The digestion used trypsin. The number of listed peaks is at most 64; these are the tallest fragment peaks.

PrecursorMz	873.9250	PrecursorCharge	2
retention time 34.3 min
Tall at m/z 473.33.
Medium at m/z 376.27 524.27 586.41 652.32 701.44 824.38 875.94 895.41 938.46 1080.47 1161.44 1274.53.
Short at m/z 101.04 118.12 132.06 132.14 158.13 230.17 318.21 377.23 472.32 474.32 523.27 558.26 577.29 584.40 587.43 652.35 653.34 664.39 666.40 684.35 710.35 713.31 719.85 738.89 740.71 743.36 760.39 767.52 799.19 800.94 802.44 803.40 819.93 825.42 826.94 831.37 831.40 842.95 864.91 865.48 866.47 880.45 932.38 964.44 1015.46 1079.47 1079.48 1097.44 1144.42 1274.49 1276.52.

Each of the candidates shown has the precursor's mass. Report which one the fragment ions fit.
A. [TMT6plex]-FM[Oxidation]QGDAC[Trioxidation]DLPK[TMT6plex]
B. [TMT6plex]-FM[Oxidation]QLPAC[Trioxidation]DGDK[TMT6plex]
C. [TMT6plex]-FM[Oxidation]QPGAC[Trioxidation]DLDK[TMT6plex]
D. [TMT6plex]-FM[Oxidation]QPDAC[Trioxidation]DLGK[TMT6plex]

Chosen: A ([TMT6plex]-FM[Oxidation]QGDAC[Trioxidation]DLPK[TMT6plex]). b and y ion matches: 11 for A, 4 for B, 4 for C and 4 for D.

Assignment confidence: high
Ions assigned:
mz,ion
230.17,whole tag
376.27,y1
377.23,b1
473.33,y2
524.27,b2
586.41,y3
652.32,b3
701.44,y4
824.38,b5
864.91,parent-H2O^2
895.41,b6
1097.44,b8-CH4SO
1144.42,b8-NH3
1161.44,b8
1274.53,b9